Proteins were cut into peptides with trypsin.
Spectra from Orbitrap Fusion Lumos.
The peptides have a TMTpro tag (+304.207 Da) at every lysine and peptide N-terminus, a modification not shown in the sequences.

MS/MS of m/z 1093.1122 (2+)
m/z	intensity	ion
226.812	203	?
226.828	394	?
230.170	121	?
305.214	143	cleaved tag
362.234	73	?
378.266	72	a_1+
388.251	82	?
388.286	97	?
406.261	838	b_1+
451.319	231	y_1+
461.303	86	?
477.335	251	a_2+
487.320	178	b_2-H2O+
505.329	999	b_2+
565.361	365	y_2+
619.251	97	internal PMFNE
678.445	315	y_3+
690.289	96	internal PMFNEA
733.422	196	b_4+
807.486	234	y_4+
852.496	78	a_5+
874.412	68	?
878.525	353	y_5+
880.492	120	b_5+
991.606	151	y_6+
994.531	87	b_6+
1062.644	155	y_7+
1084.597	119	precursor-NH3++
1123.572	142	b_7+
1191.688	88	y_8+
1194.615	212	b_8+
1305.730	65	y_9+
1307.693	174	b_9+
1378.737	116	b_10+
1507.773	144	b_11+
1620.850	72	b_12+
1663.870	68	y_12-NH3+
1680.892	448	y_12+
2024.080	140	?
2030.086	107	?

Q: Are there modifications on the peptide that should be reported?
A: No, there is none to report.

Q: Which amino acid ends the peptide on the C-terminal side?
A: K, that is, lysine.

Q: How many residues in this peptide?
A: Its length is 14 residues.

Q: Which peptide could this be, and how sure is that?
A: {"TVPMFNEALAELNK": 0.99}

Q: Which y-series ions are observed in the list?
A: y1, y2, y3, y4, y5, y6, y7, y8, y9 and y12.

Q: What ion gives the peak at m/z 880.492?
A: The identity of the m/z 880.492 peak is b_5+: the first 5 residues (TVPMF), charge 1+.